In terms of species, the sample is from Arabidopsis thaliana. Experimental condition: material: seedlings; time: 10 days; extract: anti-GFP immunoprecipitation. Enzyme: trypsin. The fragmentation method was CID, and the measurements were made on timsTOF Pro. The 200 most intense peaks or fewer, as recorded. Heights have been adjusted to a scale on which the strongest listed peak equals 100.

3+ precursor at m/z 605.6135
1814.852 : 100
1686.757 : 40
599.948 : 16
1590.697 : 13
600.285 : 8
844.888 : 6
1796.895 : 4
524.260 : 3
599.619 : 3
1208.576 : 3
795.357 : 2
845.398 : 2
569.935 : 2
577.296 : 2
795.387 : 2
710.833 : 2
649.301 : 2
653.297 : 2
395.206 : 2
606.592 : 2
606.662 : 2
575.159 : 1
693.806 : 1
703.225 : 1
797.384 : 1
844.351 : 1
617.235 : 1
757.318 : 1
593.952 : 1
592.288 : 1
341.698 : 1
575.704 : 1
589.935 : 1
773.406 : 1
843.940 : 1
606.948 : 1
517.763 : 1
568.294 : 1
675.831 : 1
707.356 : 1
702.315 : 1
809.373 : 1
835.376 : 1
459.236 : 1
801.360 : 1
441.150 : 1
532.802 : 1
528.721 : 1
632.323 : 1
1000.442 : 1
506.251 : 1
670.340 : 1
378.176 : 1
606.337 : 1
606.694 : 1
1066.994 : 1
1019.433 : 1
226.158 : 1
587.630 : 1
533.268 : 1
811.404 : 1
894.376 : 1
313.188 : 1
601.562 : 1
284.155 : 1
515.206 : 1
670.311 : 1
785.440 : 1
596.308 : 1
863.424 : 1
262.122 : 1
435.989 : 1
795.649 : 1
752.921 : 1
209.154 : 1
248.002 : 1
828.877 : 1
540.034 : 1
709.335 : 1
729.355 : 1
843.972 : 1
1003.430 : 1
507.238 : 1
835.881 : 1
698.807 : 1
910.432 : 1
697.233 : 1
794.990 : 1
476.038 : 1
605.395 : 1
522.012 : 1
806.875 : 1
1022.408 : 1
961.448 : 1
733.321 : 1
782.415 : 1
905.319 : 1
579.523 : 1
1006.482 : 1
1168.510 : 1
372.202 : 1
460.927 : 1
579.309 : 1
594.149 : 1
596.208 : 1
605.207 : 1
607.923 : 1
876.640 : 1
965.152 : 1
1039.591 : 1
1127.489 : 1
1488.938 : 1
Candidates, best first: {"KPSYGRSEEQEEGYR": "90%"}
PTMs: none
Chemical formula: C76H115N23O29
Calculated mass: 1813.8231 Da
Taxon: Arabidopsis thaliana
Neutral mass: 1813.819 Da
What each peak is:
b(2) 226.158
b(3) 313.188
y(3)-NH3 378.176
y(3) 395.206
b(4)-NH3 459.236
y(4)-H2O 506.251
b(9)++ 517.763
y(4) 524.260
precursor-H2O+++ 599.619
precursor-NH3+++ 599.948
precursor-NH3+++ isotope 600.285
y(5) 653.297
y(11)++ 670.311
b(12)-NH3++ 702.315
b(12)++ 710.833
y(13)++ 795.357
y(14)-NH3++ 835.376
y(14)-NH3++ isotope 835.881
y(8)-NH3 1022.408
y(14) 1686.757
precursor 1814.852